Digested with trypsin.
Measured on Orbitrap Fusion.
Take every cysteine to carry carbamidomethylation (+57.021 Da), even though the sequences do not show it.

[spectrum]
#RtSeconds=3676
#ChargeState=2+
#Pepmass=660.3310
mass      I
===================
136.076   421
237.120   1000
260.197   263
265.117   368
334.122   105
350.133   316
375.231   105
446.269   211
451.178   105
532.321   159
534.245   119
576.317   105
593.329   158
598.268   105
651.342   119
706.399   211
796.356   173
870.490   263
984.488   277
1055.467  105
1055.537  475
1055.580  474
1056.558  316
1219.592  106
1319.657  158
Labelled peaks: 260.197 = y2 | 375.231 = y3 | 446.269 = y4 | 593.329 = y5 | 984.488 = y8 | 1055.537 = y9 | 265.117 = b2 | 451.178 = b4 | 237.120 = a2 | 1319.657 = precursor | 350.133 = YAD internal | 136.076 = immonium Y
Candidate peptides:
#1 TYADYLFADLK | near certain
Modifications: none
Elemental formula: C63H90N12O19
Mass error: +2.2 ppm
Share of listed intensity explained: 62%
Backbone bonds with an ion: 7 of 10
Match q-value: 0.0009
Residues whose order the peaks leave open: T1-Y2, Y5-L6, L10-K11